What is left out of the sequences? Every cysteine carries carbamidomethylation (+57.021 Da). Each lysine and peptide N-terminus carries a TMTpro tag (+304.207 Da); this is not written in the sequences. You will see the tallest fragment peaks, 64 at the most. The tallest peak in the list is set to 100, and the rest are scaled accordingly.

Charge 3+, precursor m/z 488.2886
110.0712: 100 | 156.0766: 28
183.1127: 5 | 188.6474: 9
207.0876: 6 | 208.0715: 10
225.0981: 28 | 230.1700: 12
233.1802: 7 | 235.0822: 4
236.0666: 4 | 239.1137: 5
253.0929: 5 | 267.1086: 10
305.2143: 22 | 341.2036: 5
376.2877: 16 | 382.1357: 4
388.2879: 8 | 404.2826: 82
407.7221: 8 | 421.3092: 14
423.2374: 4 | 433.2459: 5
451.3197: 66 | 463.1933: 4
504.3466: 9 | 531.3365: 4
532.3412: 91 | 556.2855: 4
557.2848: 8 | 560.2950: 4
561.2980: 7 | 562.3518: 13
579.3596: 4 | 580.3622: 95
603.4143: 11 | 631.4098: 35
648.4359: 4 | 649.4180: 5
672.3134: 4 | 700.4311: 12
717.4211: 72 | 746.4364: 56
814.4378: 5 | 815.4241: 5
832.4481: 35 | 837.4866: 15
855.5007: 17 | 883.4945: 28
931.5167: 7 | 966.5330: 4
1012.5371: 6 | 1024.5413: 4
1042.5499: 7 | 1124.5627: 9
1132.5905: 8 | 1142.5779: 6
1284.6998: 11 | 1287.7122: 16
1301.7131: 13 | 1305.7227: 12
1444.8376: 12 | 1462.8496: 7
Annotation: 110.0712 = immonium H, 225.0981 = internal N[+0.9840]H-CO, 239.1137 = internal HE-CO, 253.0929 = internal N[+0.9840]H, 267.1086 = internal HE, 305.2143 = intact tag, 376.2877 = a1+, 382.1357 = internal N[+0.9840]HE, 404.2826 = b1+, 407.7221 = y4-H2O++, 433.2459 = b5-H2O++, 451.3197 = y1+, 504.3466 = a2+, 532.3412 = b2+, 562.3518 = y2-H2O+, 580.3622 = y2+, 603.4143 = a3+, 631.4098 = b3+, 717.4211 = y3+, 746.4364 = b4+, 814.4378 = y4-H2O+, 815.4241 = y4-NH3+, 832.4481 = y4+, 855.5007 = a5+, 883.4945 = b5+, 931.5167 = y5+, 1012.5371 = b6+, 1042.5499 = y6-NH3+, 1462.8496 = precursor+
Sequences that fit:
1. VQVN[+0.9840]HEK (very high)
Monoisotopic mass: 1461.8437 Da; Explained intensity: 75%; Cleavages seen: 6 of 6; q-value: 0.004; Species: Rattus norvegicus

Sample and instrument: Derived from Rattus norvegicus. Sample details: material: hippocampus; time: aged (70 weeks old at start); tmt mix: ethanol gavage and water gavage rats; fraction: 23. Proteins were proteolysed with trypsin. MS instrument: Q Exactive HF.